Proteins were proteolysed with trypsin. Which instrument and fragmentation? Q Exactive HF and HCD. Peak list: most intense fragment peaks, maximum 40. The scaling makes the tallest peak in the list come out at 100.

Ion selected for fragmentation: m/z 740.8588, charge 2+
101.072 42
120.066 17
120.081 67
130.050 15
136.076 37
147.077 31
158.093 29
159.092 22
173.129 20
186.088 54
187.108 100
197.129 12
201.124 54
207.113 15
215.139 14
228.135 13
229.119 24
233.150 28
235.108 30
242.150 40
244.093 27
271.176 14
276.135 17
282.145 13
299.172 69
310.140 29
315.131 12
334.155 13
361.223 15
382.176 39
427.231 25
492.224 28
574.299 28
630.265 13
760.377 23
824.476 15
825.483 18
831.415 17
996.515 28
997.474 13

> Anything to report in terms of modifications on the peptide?
No, nothing to report.

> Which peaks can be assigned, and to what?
{"120.066": "y1", "233.150": "y2", "186.088": "b2", "299.172": "b3", "427.231": "b4", "574.299": "b5", "760.377": "b6", "831.415": "b7", "215.139": "y2-H2O", "282.145": "b3-NH3", "158.093": "a2", "271.176": "a3", "315.131": "int. ADQ", "101.072": "Q immonium", "120.081": "F immonium", "159.092": "W immonium"}

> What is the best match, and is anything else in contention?
NALQFWADQSSLT
Confidence in the match: secure, 99%

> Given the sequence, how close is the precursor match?
Theory gives m/z 740.8570; the error is then +2.5 ppm.

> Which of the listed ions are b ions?
b2, b3, b4, b5, b6 and b7.

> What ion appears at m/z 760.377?
m/z 760.377 is assigned as b6, that is, the first 6 residues (NALQFW), charge 1+.

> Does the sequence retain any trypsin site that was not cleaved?
Count: 0.